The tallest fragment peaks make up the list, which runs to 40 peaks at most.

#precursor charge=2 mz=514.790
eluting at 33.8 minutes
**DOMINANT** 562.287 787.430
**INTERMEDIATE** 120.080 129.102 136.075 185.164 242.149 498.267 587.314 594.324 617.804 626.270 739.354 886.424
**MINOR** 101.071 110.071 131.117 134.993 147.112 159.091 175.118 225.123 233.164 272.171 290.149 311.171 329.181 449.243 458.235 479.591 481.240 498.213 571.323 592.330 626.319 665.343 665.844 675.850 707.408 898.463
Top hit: IQSLPDLSR (99%)
PTMs: none | Calculated mass: 1027.5662 Da | Intensity explained: 32% | Precursor neutral mass: 1027.565 Da | Stretches of unproven order: I1-Q2, P5-S8
Labelled peaks:
  101.071 imm(Q)
  175.118 y1
  225.123 b2-17
  242.149 b2
  311.171 b3-18
  329.181 b3
  449.243 y8-18^2+
  587.314 y5
  787.430 y7
  898.463 y8-17

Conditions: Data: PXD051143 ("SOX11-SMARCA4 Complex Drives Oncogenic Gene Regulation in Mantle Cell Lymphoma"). Sample organism: Homo sapiens. Sample details: strain: JVM2; material: nuclear protein extract; genotype: BioID2-SOX11 fusion; treatment: doxycycline 0.1 ug/mL and biotin 50 uM; time: 24 h; extract: streptavidin pull-down of biotinylated proteins. Proteolysis was carried out with trypsin. The mass spectrometer used was Orbitrap Fusion Lumos, with HCD as the fragmentation method.